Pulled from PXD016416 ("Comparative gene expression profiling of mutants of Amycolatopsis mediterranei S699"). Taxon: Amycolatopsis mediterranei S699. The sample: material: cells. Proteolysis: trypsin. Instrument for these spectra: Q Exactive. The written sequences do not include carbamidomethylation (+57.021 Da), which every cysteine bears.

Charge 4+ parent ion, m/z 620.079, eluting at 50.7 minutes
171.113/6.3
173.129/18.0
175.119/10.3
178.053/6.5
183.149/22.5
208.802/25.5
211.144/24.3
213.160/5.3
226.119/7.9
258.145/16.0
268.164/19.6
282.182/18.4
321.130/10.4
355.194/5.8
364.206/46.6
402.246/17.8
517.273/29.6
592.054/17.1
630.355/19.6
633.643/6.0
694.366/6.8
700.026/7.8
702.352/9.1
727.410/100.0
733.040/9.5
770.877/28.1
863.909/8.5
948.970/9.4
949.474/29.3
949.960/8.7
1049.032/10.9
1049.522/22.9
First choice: LPAVSLGLWHNFGDDKPLDVQR
Posterior probability: 99%
Modifications: none
Molecular formula: C113H173N31O32
Calculated monoisotopic mass: 2476.2863 Da
Share of listed intensity explained: 68%
Cleavages seen: 12 of 21
Order not shown by the fragments: L1-P2, S5-L6, G7-L8, N11-K16, V20-Q21
Peak labels: 171.113 [internal AV], 175.119 [y1], 183.149 [a2], 211.144 [b2], 258.145 [internal AVS], 268.164 [internal PAV], 282.182 [b3], 364.206 [y6(2+)], 402.246 [y3], 517.273 [y4], 630.355 [y5], 702.352 [y12(2+)], 727.410 [y6], 770.877 [y13(2+)], 863.909 [y14(2+)], 948.970 [y16(2+)], 1049.032 [y18(2+)]